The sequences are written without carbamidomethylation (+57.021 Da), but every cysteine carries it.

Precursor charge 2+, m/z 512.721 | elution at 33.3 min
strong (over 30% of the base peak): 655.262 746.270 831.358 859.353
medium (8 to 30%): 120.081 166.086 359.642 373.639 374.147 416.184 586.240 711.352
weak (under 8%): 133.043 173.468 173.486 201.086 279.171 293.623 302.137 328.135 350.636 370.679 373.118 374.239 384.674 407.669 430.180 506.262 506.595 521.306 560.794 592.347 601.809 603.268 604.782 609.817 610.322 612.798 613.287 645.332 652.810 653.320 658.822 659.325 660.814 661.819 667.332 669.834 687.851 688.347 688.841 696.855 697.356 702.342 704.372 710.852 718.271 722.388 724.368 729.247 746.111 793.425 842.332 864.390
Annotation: 166.09 -> y1 +F | 279.17 -> y2 +I | 586.24 -> b5 | 293.62 -> b5 2+ | 746.27 -> b6 +C | 373.64 -> b6 2+ | 859.35 -> b7 +I | 430.18 -> b7 2+ | 729.25 -> b6-NH3 | 842.33 -> b7-NH3 | 133.04 -> a1 | 718.27 -> a6 | 831.36 -> a7 | 373.12 -> int(PDC) | 120.08 -> imm F
Top hit: CGRPDCIF (prob. 90%)
Cleavages seen: 3 of 7; Taxon: Schizosaccharomyces japonicus; Precursor neutral mass: 1023.427 Da; Termini: one end was not made by the enzyme; Stretches of unproven order: C1-D5

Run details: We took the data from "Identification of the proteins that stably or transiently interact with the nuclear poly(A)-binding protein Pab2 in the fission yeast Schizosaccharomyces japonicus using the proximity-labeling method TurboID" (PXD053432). Taxonomy: Schizosaccharomyces japonicus. Cells lysed in RIPA buffer; biotinylated proteins captured on streptavidin beads, trypsin-digested, desalted on SOLAµ plates; label-free nanoLC-MS/MS (Easy-nLC 1200, 60-min C18 gradient) on Orbitrap Fusion; MaxQuant search. Sample conditions: material: vegetative cells; genotype: Pab2-TurboID fusion; treatment: bait: Pab2-TurboID proximity labeling; extract: streptavidin enrichment of biotinylated proteins. enzyme=trypsin. Instrument = Orbitrap Fusion; fragmentation = HCD.